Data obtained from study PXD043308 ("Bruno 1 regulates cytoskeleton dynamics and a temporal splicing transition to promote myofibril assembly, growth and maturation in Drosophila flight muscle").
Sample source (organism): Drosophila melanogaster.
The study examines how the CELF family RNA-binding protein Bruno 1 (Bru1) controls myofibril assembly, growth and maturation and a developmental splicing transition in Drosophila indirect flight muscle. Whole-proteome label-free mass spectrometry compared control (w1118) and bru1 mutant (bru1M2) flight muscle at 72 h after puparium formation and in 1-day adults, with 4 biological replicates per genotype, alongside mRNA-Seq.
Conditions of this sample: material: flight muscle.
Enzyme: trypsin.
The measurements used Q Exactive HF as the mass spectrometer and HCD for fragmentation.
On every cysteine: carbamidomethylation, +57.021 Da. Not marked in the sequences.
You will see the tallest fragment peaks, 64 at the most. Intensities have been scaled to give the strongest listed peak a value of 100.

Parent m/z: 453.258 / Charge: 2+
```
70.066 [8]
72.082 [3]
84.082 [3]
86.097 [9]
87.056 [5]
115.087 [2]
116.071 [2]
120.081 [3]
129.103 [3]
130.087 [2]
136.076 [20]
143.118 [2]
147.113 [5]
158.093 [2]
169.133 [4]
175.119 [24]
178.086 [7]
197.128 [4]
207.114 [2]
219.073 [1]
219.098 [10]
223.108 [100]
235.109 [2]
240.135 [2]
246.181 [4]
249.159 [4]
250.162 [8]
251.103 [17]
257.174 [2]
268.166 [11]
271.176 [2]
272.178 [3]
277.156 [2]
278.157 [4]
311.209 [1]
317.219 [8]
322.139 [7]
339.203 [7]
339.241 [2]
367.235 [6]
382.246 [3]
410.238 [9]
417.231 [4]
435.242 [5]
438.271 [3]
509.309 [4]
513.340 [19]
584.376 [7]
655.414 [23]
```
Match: SYAAPVAVK
Estimated probability: 99%
Molecular formula: C42H68N10O12
Calculated mass: 904.5018 Da
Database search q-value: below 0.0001
Stretches of unproven order: S1-Y2, P5-V6
Matched peaks:
ion	m/z
immonium P	70.066
immonium V	72.082
immonium K-NH3	84.082
y1-H2O	129.103
y1-NH3	130.087
immonium Y	136.076
y1	147.113
internal-PV-CO	169.133
internal-PV	197.128
internal-YA-CO	207.114
a2	223.108
internal-YA	235.109
internal-AAP	240.135
y2	246.181
b2	251.103
y5++	257.174
internal-APV	268.166
y3	317.219
b3	322.139
internal-AAPV	339.203
internal-PVAV	367.235
y5	513.340
y6	584.376
y7	655.414